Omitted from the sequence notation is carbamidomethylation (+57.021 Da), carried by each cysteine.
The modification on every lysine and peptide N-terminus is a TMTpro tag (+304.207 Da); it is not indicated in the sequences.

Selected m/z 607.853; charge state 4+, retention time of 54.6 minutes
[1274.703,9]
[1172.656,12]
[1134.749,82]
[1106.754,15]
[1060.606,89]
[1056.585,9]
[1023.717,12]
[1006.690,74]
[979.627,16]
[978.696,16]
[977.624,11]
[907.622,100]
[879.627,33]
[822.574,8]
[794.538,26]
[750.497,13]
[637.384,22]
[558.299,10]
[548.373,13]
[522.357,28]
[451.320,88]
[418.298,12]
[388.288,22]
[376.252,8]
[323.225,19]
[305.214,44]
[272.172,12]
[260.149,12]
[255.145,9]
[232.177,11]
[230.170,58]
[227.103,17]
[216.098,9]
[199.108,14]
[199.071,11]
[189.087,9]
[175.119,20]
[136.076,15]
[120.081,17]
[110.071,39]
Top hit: KGLVQPESQSEDAK
Posterior probability: 99%
Modifications: only the fixed ones
Calculated monoisotopic mass: 2427.3791 Da
Share of listed intensity explained: 54%
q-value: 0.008
Source protein: Transport and Golgi organization protein 1 homolog (Mia3, Q8BI84)
Location: 461-474
Organism: Mus musculus
Observed mass: 2427.383 Da
Fragment assignments: int PE-CO (199.108), int SQ (216.098), int PE (227.103), intact tag (305.214), y1 (451.320), y2 (522.357), y3 (637.384), b2 (794.538), a3 (879.627), b3 (907.622), a4 (978.696), b4 (1006.690), a5 (1106.754), b5 (1134.749)

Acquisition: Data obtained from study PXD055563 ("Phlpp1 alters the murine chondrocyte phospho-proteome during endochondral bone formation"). Species of origin: Mus musculus. Sample details: material: chondrocytes; extract: total protein (unenriched); fraction: 08. Protease for the digest: trypsin. Acquisition was done on Orbitrap Fusion Lumos.